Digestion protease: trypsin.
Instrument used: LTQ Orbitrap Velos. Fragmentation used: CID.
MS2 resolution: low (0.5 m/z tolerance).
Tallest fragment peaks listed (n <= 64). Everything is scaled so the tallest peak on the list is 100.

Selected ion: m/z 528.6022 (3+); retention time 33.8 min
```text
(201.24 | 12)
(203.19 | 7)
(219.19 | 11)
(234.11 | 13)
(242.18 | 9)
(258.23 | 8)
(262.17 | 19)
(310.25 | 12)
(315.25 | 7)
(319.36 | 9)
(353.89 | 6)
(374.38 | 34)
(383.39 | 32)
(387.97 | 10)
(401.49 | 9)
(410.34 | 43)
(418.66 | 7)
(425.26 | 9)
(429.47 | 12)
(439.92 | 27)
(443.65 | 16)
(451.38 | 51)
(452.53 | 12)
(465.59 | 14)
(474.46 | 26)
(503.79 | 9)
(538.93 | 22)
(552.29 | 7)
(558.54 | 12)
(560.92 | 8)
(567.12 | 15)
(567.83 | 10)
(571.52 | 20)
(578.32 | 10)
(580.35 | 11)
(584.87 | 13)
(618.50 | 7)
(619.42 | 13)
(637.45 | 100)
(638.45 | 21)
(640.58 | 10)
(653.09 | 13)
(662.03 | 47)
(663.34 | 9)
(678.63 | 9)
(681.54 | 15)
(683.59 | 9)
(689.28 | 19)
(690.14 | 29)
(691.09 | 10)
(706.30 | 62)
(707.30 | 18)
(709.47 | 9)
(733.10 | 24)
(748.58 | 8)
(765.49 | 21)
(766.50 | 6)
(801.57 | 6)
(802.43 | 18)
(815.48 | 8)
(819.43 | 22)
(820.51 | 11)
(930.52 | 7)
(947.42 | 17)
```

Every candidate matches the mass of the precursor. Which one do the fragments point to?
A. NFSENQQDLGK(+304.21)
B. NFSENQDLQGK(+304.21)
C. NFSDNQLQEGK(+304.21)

Candidate C. Matched b and y ion counts: 4 for A, 4 for B and 15 for C.

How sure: 99%
What each peak is: 234.11 -> a2, 262.17 -> b2, 319.36 -> y3++, 353.89 -> b6++, 383.39 -> y4++, 410.34 -> b7++, 439.92 -> y5++, 451.38 -> y1, 452.53 -> y1 13C, 474.46 -> b8++, 503.79 -> y6++, 538.93 -> b9++, 560.92 -> y7++, 578.32 -> b5, 618.50 -> y8++, 619.42 -> y3-H2O, 637.45 -> y3, 638.45 -> y3 13C, 662.03 -> y9++, 706.30 -> b6, 707.30 -> b6 13C, 748.58 -> y4-NH3, 765.49 -> y4, 766.50 -> y4 13C, 819.43 -> b7, 820.51 -> b7 13C, 930.52 -> b8-NH3, 947.42 -> b8